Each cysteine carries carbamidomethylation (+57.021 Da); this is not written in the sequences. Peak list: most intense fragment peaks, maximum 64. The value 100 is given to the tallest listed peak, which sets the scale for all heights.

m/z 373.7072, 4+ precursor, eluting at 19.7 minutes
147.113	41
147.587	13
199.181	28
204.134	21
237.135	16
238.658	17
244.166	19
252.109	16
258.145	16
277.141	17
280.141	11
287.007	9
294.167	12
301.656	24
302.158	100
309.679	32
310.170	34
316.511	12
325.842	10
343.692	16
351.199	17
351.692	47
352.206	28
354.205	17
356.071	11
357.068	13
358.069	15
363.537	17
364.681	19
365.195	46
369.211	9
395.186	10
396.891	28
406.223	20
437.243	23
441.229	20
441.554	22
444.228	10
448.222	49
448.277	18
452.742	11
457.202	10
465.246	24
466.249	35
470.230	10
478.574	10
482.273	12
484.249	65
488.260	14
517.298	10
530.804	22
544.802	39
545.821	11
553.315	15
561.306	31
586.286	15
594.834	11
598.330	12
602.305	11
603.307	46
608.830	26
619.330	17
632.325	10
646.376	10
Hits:
1) HRPLDERALQEK, 99%
Mods: none; Chemical formula: C63H106N22O20; Error: +2.9 ppm; Explained intensity: 27%; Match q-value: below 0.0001; Order taken from the database: H1-R2, P3-D5, E6-R7
Peak annotations:
147.113 y1
147.587 b2++
258.145 y2-H2O
277.141 b2-NH3
294.167 b2
301.656 b5-NH3++
310.170 b5++
325.842 b8+++
363.537 b9+++
406.223 b10+++
437.243 y7++
444.228 b7-NH3++
452.742 b7++
482.273 int. RPLD
488.260 b8++
517.298 y4
544.802 b9++
602.305 b5-NH3
608.830 b10++
619.330 b5

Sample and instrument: Species listed for the study: Homo sapiens and Mus musculus. PAC digest on HILIC beads (KingFisher) with trypsin; nanoLC on 25 cm Aurora C18 column, 70 min gradient; Orbitrap Fusion Lumos, DIA mode (45 windows). Sample conditions: genotype: JMJD5 wild type. The digestion used trypsin. How were the spectra acquired? On Orbitrap Fusion Lumos, using HCD.